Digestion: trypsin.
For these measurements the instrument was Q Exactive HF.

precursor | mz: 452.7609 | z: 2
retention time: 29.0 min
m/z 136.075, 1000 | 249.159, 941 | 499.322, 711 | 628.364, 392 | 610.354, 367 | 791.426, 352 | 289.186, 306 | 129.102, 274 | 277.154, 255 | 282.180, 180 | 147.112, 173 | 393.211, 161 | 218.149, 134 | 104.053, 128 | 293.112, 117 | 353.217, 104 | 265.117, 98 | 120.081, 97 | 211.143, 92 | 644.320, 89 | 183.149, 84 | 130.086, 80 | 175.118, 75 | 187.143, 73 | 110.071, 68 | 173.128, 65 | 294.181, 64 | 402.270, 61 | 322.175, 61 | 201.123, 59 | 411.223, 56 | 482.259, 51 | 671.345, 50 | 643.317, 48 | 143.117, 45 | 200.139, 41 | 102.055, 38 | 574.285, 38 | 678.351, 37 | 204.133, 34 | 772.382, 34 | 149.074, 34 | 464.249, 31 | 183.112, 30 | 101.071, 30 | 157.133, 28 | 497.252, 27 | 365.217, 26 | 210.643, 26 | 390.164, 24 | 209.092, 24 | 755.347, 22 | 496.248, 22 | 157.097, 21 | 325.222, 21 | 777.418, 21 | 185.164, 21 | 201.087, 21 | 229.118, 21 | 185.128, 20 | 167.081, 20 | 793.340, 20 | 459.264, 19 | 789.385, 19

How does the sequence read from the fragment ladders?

The neutral mass calculated from the precursor m/z 452.7609 and charge 2+ is 903.507 Da.

y series, C-terminal residue first, counted from water plus a proton (19.018):
y1 147.112: +128.094 = K
y2 218.149: +71.037 = A
y3 289.186: +71.037 = A
y4 402.270: +113.084 = L/I
y5 499.322: +97.052 = P
y6 628.364: +129.042 = E
y7 791.426: +163.062 = Y
From the end of the y ladder to the whole peptide (MH+): 113.09 = L/I

The matched peptide reads LYEPIAAK and has a calculated mass of 903.507 Da. Caveat: nothing in these steps tells L from I.

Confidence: 99%
Ions assigned: immonium E 102.055; y1-H2O 129.102; y1-NH3 130.086; immonium Y 136.075; y1 147.112; int(IA-CO) 157.133; int(PI-CO) 183.149; int(IA) 185.128; y2-H2O 200.139; y2-NH3 201.123; int(PI) 211.143; y2 218.149; a2 249.159; int(YE-CO) 265.117; b2 277.154; int(PIA) 282.180; y3 289.186; int(YE) 293.112; int(PIAA) 353.217; int(YEP) 390.164; y4 402.270; int(EPIA) 411.223; y5 499.322; y6-H2O 610.354; y6 628.364; y7 791.426